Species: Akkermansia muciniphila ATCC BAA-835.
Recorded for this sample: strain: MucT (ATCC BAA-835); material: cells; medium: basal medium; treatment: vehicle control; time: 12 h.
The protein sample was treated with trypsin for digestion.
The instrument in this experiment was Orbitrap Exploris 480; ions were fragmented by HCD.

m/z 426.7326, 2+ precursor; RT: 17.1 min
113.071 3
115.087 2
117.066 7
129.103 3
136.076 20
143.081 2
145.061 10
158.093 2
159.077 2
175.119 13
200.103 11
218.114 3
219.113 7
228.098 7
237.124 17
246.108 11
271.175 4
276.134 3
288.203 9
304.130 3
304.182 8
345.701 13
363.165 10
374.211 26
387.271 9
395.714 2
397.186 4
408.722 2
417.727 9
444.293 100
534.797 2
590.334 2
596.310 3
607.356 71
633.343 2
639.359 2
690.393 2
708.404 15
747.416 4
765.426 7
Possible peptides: {"SGTYGVLR": "99%"}
Mods: none | Chemical formula: C37H61N11O12 | Share of listed intensity explained: 82% | Bonds covered: 7 of 7 | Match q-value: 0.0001 | Source protein: ErfK/YbiS/YcfS/YnhG family protein (Amuc_2111, B2UPP2) | Location: 128-135 | Taxon: Akkermansia muciniphila | Order taken from the database: none
Fragment matches: {"175.119": "y1", "288.203": "y2", "387.271": "y3", "444.293": "y4", "607.356": "y5", "304.182": "y5 2+", "708.404": "y6", "765.426": "y7", "145.061": "b2", "246.108": "b3", "158.093": "y1-NH3", "271.175": "y2-NH3", "590.334": "y5-NH3", "690.393": "y6-H2O", "345.701": "y6-H2O 2+", "747.416": "y7-H2O", "374.211": "y7-H2O 2+", "228.098": "b3-H2O", "117.066": "a2", "218.114": "a3", "417.727": "prec-H2O 2+", "159.077": "GT internal", "136.076": "immonium Y"}